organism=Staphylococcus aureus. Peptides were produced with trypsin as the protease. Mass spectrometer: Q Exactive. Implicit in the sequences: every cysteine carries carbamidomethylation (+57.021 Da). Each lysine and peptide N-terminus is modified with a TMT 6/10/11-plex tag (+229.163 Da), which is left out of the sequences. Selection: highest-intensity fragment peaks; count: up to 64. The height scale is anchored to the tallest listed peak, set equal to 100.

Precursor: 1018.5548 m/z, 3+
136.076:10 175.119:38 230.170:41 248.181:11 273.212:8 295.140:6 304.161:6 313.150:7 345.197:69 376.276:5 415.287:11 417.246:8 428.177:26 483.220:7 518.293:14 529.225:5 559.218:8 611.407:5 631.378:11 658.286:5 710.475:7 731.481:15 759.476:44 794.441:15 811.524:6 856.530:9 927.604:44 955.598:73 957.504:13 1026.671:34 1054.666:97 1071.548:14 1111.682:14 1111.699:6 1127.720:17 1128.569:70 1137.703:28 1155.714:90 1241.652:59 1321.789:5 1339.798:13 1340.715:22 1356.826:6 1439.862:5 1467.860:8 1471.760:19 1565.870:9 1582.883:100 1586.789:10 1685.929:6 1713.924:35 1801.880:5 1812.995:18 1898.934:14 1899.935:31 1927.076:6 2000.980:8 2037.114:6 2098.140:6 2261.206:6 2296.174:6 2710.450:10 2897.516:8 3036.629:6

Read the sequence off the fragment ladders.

The neutral mass is 3052.643 Da for the 3+ precursor at m/z 1018.5548.

Series: y; read from: C-terminus; start: water plus a proton (19.018):
y1 175.119: +156.101 = R
y2 304.161: +129.042 = E
y3 417.246: +113.085 = L/I
y4 518.293: +101.047 = T
y5 631.378: +113.085 = L/I
y6 794.441: +163.063 = Y
y7 957.504: +163.063 = Y
y8 1071.548: +114.044 = N
y9 1128.569: +57.021 = G
y10 1241.652: +113.083 = L/I
y11 1340.715: +99.063 = V
y12 1471.760: +131.045 = M
y13 1586.789: +115.029 = D
y15 1801.880: +215.091 = a mass that would fit N + T, or Q + S
y16 1898.934: +97.054 = P
Remainder from the last y ion to MH+: 1154.72 = an unresolved gap

Take a proton (1.007) as the start and read the b series from the N-terminus:
b1 345.197: +344.190 = D with the terminal +229.16
b3 759.476: +414.279 = a mass that would fit G + K(+229.16)
b4 856.530: +97.054 = P
b5 955.598: +99.068 = V
b6 1054.666: +99.068 = V
b7 1155.714: +101.048 = T
b9 1339.798: +184.084 = a mass that would fit P + S
b10 1467.860: +128.062 = Q
b11 1582.883: +115.023 = D
b12 1713.924: +131.041 = M
b13 1812.995: +99.071 = V

b 1339.798 plus y 1801.880 differs from the neutral mass plus two protons by 87.02 = S

Result: D<414.279>PVVTPSQDMVLGNYYLTLER, incomplete where a mass is shown. Any L could be I.

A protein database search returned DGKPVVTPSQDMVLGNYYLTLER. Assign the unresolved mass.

- GK(tmt): calculated 414.279, observed 414.279
The whole peptide comes to 3052.631 Da, against 3052.643 measured.

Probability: 99%
Matched peaks:
- 1582.88: b11
- 1054.67: b6
- 1155.71: b7
- 955.60: b5
- 1128.57: y9
- 345.20: b1
- 1241.65: y10
- 927.60: a5
- 759.48: b3
- 230.17: cleaved tag
- 175.12: y1
- 1713.92: b12
- 1026.67: a6
- 1899.94: y16 13C
- 1137.70: b7-H2O
- 428.18: int PSQD
- 1340.72: y11
- 1471.76: y12
- 1813.00: b13
- 1127.72: a7
- 794.44: y6
- 731.48: a3
- 1071.55: y8
- 1898.93: y16
- 518.29: y4
- 1339.80: b9
- 957.50: y7
- 631.38: y5
- 415.29: int GK
- 136.08: imm. Y
- 1586.79: y13
- 1565.87: b11-NH3
- 856.53: b4
- 1467.86: b10
- 417.25: y3
- 559.22: int PSQDM
- 313.15: int PSQ
- 1685.93: a12
- 304.16: y2
- 295.14: int PSQ-H2O
- 658.29: int PSQDMV
- 1439.86: a10
- 611.41: int GKPV
- 1321.79: b9-H2O
- 1801.88: y15